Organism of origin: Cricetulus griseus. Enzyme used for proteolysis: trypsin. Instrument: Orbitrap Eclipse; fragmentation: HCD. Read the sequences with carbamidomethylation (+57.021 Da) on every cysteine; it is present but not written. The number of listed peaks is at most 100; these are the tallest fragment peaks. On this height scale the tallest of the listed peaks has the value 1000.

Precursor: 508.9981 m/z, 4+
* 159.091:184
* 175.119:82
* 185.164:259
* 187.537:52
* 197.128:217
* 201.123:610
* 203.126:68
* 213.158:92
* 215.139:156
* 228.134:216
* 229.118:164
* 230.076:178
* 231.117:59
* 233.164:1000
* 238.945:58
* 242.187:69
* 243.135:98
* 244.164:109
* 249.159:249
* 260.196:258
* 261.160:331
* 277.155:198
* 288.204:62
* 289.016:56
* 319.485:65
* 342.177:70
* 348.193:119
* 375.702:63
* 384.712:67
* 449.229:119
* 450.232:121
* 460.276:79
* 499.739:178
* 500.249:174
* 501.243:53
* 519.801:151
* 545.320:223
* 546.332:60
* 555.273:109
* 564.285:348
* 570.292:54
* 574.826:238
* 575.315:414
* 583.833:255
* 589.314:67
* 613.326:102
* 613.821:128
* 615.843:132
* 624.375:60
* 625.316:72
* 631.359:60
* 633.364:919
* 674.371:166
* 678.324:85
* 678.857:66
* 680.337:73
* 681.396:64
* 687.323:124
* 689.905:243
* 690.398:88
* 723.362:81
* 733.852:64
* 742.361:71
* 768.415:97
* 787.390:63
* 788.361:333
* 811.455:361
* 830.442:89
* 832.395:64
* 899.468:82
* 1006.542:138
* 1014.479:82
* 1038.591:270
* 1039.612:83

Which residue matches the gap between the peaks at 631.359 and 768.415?
The step is 137.056; histidine (H) has residue mass 137.059 and matches it.

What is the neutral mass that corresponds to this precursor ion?
A neutral mass of 2031.963 Da follows from (m/z − 1.00728) × 4.

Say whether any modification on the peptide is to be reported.
None.

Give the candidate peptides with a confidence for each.
LYASDQEVLDMHSFLHK
Est. probability: 98%

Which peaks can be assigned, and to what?
564.285 y9(2+), 249.159 a2, 277.155 b2, 613.821 y10(2+), 450.232 y7(2+), 348.193 b3, 555.273 y9-H2O(2+), 768.415 y6, 899.468 y7, 1014.479 y8, 742.361 y12(2+), 384.712 y6(2+), 733.852 y12-NH3(2+), 375.702 y6-H2O(2+), 631.359 y5